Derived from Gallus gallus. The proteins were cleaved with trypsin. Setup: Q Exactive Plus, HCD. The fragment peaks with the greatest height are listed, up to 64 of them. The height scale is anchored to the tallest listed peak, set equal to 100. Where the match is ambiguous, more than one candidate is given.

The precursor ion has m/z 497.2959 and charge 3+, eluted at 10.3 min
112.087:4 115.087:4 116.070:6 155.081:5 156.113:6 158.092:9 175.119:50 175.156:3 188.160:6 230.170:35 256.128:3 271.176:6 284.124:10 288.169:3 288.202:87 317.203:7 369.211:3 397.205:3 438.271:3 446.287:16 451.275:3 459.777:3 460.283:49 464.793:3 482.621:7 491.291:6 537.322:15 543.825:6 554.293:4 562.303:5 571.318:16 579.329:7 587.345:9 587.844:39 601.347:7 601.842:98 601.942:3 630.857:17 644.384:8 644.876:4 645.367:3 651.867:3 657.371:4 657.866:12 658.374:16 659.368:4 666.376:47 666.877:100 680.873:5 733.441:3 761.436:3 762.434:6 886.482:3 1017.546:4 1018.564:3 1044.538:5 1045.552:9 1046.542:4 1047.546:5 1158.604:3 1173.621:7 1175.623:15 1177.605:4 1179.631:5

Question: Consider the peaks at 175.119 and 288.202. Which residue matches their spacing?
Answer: Measured gap 113.083 versus residue mass 113.084: a match to leucine or isoleucine (L/I).

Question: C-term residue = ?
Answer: R, arginine.

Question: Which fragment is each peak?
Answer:
ion	m/z
y1 +R	175.119
y2 +I	288.202
y5 +PGE	571.318
y6²⁺ +K(+229.16)	464.793
y8²⁺ +GT	543.825
y9²⁺ +S	587.345
b1 +(+229.16)-S	317.203
b4 +SGT	562.303
b5²⁺ +K(+229.16)	460.283
b7²⁺ +PG	537.322
b8²⁺ +E	601.842
y1-NH3	158.092
y2-NH3	271.176
y5-NH3	554.293
b5-H2O²⁺	451.275
prec-H2O³⁺	491.291
int. PG	155.081
int. PGE	284.124
int. PGEI	397.205
immonium R-NH3	112.087
intact tag	230.170

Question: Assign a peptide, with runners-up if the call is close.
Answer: {"(+229.16)-SSGTK(+229.16)PGEIR": 0.99}

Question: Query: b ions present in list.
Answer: b1, b4, b5, b7 and b8.

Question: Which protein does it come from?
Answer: Hematological and neurological expressed 1 (HN1, A0A1L1RUW4), residues 70 to 79 (not unique: other genes encoding it, 1).

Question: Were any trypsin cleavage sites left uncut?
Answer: No site was missed.